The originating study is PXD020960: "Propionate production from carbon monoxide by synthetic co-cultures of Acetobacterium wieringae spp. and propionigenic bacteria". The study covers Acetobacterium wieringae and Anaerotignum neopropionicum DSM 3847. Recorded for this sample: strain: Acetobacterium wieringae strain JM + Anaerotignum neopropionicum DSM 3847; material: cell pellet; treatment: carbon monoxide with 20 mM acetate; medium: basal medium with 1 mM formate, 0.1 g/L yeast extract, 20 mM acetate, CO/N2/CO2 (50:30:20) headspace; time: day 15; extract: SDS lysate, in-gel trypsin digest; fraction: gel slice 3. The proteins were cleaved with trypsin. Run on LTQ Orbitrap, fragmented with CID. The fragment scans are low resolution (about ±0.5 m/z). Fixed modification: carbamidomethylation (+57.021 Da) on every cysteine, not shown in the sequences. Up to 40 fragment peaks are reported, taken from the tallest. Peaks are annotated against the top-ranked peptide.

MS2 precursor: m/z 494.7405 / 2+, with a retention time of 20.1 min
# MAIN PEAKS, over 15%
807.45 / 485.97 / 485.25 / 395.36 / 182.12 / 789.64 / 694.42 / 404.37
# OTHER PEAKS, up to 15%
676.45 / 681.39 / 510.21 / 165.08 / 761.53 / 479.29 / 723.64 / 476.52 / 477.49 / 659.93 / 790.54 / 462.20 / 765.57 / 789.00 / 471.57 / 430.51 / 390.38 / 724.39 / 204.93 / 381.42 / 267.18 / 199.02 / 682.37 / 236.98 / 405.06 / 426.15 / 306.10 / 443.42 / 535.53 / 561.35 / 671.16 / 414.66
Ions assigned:
* 182.12 = y1 +Y
* 479.29 = y4 +PSI
* 510.21 = b5
* 694.42 = b7 +PS
* 807.45 = b8 +I
* 404.37 = b8 2+
* 165.08 = y1-NH3
* 676.45 = b7-H2O
* 395.36 = b4 or b8-H2O 2+
* 485.97 = precursor-H2O 2+
Likeliest peptide: VHTGDPSIY - 0.98
Mods: none
Mass error: +0.3 ppm
Share of listed intensity explained: 62%
Species: Acetobacterium wieringae
Specificity: one end was not made by the enzyme
Stretches of unproven order: V1-D5, P6-S7